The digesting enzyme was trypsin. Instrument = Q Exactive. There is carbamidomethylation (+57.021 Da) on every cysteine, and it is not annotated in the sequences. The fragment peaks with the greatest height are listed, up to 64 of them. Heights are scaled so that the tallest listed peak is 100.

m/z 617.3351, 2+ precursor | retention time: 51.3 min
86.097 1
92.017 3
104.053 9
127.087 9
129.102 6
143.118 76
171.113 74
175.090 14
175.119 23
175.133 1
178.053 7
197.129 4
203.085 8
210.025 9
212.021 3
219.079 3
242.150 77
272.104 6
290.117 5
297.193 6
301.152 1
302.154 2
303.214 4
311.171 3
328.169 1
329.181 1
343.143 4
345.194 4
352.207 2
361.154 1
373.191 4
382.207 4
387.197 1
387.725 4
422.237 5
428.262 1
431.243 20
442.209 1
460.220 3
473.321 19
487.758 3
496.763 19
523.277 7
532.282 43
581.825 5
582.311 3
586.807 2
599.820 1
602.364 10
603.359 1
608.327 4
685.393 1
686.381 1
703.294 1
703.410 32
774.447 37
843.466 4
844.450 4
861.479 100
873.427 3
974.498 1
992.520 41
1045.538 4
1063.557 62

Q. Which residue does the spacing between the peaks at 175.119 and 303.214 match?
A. Between the peaks lies a gap of 128.095, matching lysine (K), for which the residue mass is 128.095.

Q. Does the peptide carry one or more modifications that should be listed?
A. Negative.

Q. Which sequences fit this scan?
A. AVAMSATEGLKR
Match probability: 99%
Lower-ranked matches: nothing close

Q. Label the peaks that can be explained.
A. 86.10: imm(L/I) | 104.05: imm(M) | 143.12: a2 | 171.11: b2 | 175.09: internal AM-28 | 175.12: y1 | 203.09: internal AM | 219.08: internal MS | 242.15: b3 | 272.10: internal AMS-18 | 290.12: internal AMS | 302.15: internal VAM | 303.21: y2 | 345.19: a4 | 352.21: y6(2+) | 361.15: internal AMSA | 373.19: b4 | 387.73: y7(2+) | 422.24: y8-18(2+) | 431.24: y8(2+) | 442.21: b5-18 | 460.22: b5 | 473.32: y4 | 487.76: y9-18(2+) | 496.76: y9(2+) | 523.28: y10-18(2+) | 532.28: y10(2+) | 602.36: y5 | 608.33: p-18(2+) | 685.39: y6-18 | 686.38: y6-17 | 703.41: y6 | 774.45: y7 | 843.47: y8-18 | 844.45: y8-17 | 861.48: y8 | 992.52: y9 | 1045.54: y10-18 | 1063.56: y10

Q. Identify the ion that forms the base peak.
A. The peak at m/z 861.479 is the ion y8, which here means the last 8 residues (SATEGLKR), charge 1+.

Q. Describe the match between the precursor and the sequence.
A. Against the calculated m/z of 617.3346, the error is +0.8 ppm.

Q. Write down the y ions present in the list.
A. y1, y2, y4, y5, y6, y7, y8, y9 and y10.